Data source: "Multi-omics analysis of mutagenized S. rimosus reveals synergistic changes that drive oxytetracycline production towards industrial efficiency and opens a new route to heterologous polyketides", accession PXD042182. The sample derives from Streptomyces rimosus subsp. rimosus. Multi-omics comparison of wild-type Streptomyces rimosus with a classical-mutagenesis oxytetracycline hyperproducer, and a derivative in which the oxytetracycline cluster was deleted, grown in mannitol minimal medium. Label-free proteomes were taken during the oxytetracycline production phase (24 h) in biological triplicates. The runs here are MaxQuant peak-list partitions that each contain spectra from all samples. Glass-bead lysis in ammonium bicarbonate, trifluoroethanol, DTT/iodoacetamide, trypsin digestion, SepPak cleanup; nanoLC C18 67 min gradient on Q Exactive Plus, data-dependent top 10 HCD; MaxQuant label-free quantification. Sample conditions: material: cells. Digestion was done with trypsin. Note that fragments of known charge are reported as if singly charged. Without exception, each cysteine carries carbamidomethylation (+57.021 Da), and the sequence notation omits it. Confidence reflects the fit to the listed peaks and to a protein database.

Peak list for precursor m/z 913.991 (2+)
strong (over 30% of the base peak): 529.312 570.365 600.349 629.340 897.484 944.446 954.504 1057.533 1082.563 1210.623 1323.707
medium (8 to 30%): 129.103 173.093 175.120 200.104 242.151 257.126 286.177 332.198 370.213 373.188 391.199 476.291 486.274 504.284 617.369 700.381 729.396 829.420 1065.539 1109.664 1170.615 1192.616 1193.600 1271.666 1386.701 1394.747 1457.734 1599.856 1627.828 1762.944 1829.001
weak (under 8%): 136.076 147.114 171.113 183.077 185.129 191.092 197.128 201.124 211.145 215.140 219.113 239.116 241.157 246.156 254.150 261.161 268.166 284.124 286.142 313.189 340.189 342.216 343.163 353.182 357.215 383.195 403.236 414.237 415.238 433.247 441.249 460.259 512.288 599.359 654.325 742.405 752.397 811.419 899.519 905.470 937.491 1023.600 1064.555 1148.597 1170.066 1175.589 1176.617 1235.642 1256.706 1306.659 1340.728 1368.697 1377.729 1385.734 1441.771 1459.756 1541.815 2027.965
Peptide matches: {"TAIFALQQGPAEAPSGLR": "high"}
Modified residues: none
Molecular formula: C81H131N23O25
Monoisotopic mass: 1825.9686 Da
Explained intensity: 54%
From protein: Hypoxia sensor histidine kinase response regulator DosT (dosT2, A0ABY3Z3G6)
Taxon: Streptomyces rimosus
Peak identities: int(GL) at 171.113, b2+ at 173.093, y1+ at 175.120, int(AI) at 185.129, int(FA) at 219.113, int(LQ) at 242.151, int(QQ) at 257.126, int(IF) at 261.161, b3-H2O+ at 268.166, b3+ at 286.177, int(ALQ) at 313.189, int(AIF) at 332.198, int(LQQ) at 370.213, int(AIFA) at 403.236, b4-H2O+ at 415.238, b4+ at 433.247, int(ALQQ) at 441.249, int(FALQ) at 460.259, a5+ at 476.291, b5-H2O+ at 486.274, b5+ at 504.284, y5-NH3+ at 512.288, y5+ at 529.312, b6-H2O+ at 599.359, y6+ at 600.349, b6+ at 617.369, y7+ at 729.396, y9+ at 897.484, y10+ at 954.504, y11-H2O+ at 1064.555, y11-NH3+ at 1065.539, y11+ at 1082.563, y12-H2O+ at 1192.616, y12-NH3+ at 1193.600, y12+ at 1210.623, y13+ at 1323.707, b14-H2O+ at 1377.729, y14+ at 1394.747, y15+ at 1541.815